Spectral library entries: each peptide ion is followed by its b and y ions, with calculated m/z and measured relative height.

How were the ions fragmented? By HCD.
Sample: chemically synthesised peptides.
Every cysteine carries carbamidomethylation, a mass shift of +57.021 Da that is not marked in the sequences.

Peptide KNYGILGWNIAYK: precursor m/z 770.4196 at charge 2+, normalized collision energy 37
  147.1128: 100 y(1)
  243.1452: 24 b(2)
  310.1761: 77 y(2)
  381.2133: 47 y(3)
  406.2085: 11 b(3)
  494.2973: 12 y(4)
  576.3140: 19 b(5)
  608.3402: 21 y(5)
  689.3981: 21 b(6)
  794.4196: 12 y(6)
  851.4410: 36 y(7)
  964.5251: 28 y(8)
  1046.5417: 34 b(9)
  1077.6091: 10 y(9)
  1134.6306: 13 y(10)

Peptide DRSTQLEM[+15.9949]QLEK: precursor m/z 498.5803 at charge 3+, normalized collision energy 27
  147.1128: 13 y(1)
  272.1353: 5 b(2)
  276.1554: 11 y(2)
  294.6404: 12 b(5)(2+)
  332.6703: 5 y(5)(2+)
  351.1825: 3 b(6)(2+)
  359.1674: 4 b(3)
  389.2395: 10 y(3)
  397.1917: 3 y(6)(2+)
  415.7038: 2 b(7)(2+)
  453.7337: 10 y(7)(2+)
  460.2150: 29 b(4)
  489.2215: 7 b(8)(2+)
  517.2980: 12 y(4)
  553.2507: 4 b(9)(2+)
  588.2736: 100 b(5)
  664.3334: 56 y(5)
  701.3577: 29 b(6)
  793.3760: 53 y(6)
  830.4003: 10 b(7)
  906.4601: 31 y(7)
  977.4357: 1 b(8)
  1105.4943: 2 b(9)

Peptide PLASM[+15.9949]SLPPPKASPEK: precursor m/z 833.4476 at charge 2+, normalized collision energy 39
  147.1128: 13 y(1)
  211.1441: 42 b(2)
  276.1554: 4 y(2)
  282.1812: 24 b(3)
  369.2133: 11 b(4)
  373.2082: 21 y(3)
  460.2402: 17 y(4)
  531.2773: 7 y(5)
  603.2807: 4 b(6)
  756.4250: 25 y(7)
  853.4778: 57 y(8)
  950.5306: 100 y(9)
  1063.6146: 4 y(10)
  1150.6466: 6 y(11)

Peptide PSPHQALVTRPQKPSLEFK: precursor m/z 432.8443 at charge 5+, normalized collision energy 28
  147.1128: 61 y(1)
  185.0921: 65 b(2)
  210.1055: 48 b(4)(2+)
  274.1348: 100 b(5)(2+)
  294.1812: 85 y(2)
  309.6534: 48 b(6)(2+)
  360.7000: 66 y(6)(2+)
  366.1954: 18 b(7)(2+)
  419.2037: 49 b(4)
  423.2238: 22 y(3)
  444.2541: 18 y(11)(3+)
  477.2769: 30 y(12)(3+)
  514.9716: 26 y(13)(3+)
  536.3079: 19 y(4)
  537.3031: 33 y(9)(2+)
  538.6506: 30 y(14)(3+)
  581.3369: 21 y(15)(3+)
  623.3399: 61 y(5)
  627.0231: 49 y(16)(3+)
  665.8775: 94 y(11)(2+)
  715.4117: 98 y(12)(2+)
  720.3926: 66 y(6)
  771.9537: 19 y(13)(2+)

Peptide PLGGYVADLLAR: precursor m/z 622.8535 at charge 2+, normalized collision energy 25
  175.1190: 3 y(1)
  211.1441: 41 b(2)
  246.1561: 3 y(2)
  268.1656: 10 b(3)
  325.1870: 8 b(4)
  359.2401: 3 y(3)
  472.3242: 10 y(4)
  488.2504: 19 b(5)
  574.3271: 9 y(11)(2+)
  587.3188: 19 b(6)
  658.3882: 34 y(6)
  757.4567: 31 y(7)
  773.3828: 5 b(8)
  886.4669: 2 b(9)
  920.5200: 10 y(8)
  977.5414: 13 y(9)
  999.5510: 1 b(10)
  1034.5629: 100 y(10)
  1070.5880: 1 b(11)
  1147.6470: 14 y(11)

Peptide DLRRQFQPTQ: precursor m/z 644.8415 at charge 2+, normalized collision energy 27
  147.0764: 5 y(1)
  248.1241: 2 y(2)
  345.1768: 13 y(3)
  385.2194: 1 b(3)
  408.7274: 1 b(6)(2+)
  472.7567: 7 b(7)(2+)
  530.7859: 2 y(8)(2+)
  541.3205: 1 b(4)
  571.8069: 7 b(9)(2+)
  587.3280: 100 y(9)(2+)
  748.3624: 1 y(6)
  816.4475: 1 b(6)
  904.4636: 1 y(7)
  944.5061: 1 b(7)

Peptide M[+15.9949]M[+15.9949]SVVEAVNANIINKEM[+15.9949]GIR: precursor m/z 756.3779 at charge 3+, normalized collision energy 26
  175.1190: 6 y(1)
  295.0781: 41 b(2)
  382.1101: 8 b(3)
  481.1785: 15 b(4)
  488.7658: 6 y(8)(2+)
  492.2599: 2 y(4)
  580.2469: 9 b(5)
  602.3293: 3 y(10)(2+)
  621.3025: 5 y(5)
  637.8479: 2 y(11)(2+)
  694.8694: 16 y(12)(2+)
  709.2896: 2 b(6)
  744.4036: 19 y(13)(2+)
  779.9221: 36 y(14)(2+)
  844.4434: 56 y(15)(2+)
  863.4404: 14 y(7)
  879.3951: 6 b(8)
  893.9777: 100 y(16)(2+)
  943.5118: 37 y(17)(2+)
  976.5244: 12 y(8)
  987.0278: 92 y(18)(2+)
  1060.5455: 7 y(19)(2+)
  1178.5181: 2 b(11)
  1203.6514: 2 y(10)

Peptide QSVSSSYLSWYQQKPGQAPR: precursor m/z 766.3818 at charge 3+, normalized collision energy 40
  172.1080: 3 y(3)(2+)
  175.1190: 28 y(1)
  216.0979: 14 b(2)
  272.1717: 15 y(2)
  343.2088: 8 y(3)
  528.2889: 8 y(5)
  625.3416: 100 y(6)
  723.3679: 4 y(12)(2+)
  753.4366: 18 y(7)
  881.4952: 15 y(8)
  1009.5538: 18 y(9)
  1172.6171: 20 y(10)
  1358.6964: 7 y(11)
  1445.7284: 12 y(12)

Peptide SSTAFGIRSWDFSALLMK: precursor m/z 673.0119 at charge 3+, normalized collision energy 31
  147.1128: 20 y(1)
  175.0713: 17 b(2)
  276.1190: 5 b(3)
  278.1533: 30 y(2)
  347.1561: 6 b(4)
  391.2374: 14 y(3)
  405.2331: 1 y(7)(2+)
  494.2245: 1 b(5)
  504.3214: 7 y(4)
  575.3585: 5 y(5)
  662.3906: 12 y(6)
  677.3528: 11 y(11)(2+)
  733.8948: 6 y(12)(2+)
  762.4056: 78 y(13)(2+)
  809.4590: 14 y(7)
  835.9398: 100 y(14)(2+)
  871.4584: 56 y(15)(2+)
  921.9822: 41 y(16)(2+)
  924.4859: 6 y(8)
  965.4982: 4 y(17)(2+)
  1197.5973: 2 y(10)

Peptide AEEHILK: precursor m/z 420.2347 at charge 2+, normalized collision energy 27
  147.1128: 59 y(1)
  201.0870: 59 b(2)
  255.6736: 3 y(4)(2+)
  260.1969: 28 y(2)
  290.6399: 1 b(5)(2+)
  320.1949: 11 y(5)(2+)
  330.1296: 4 b(3)
  373.2809: 19 y(3)
  384.7162: 20 y(6)(2+)
  467.1885: 35 b(4)
  510.3398: 30 y(4)
  580.2725: 41 b(5)
  639.3824: 100 y(5)
  693.3566: 26 b(6)
  768.4250: 37 y(6)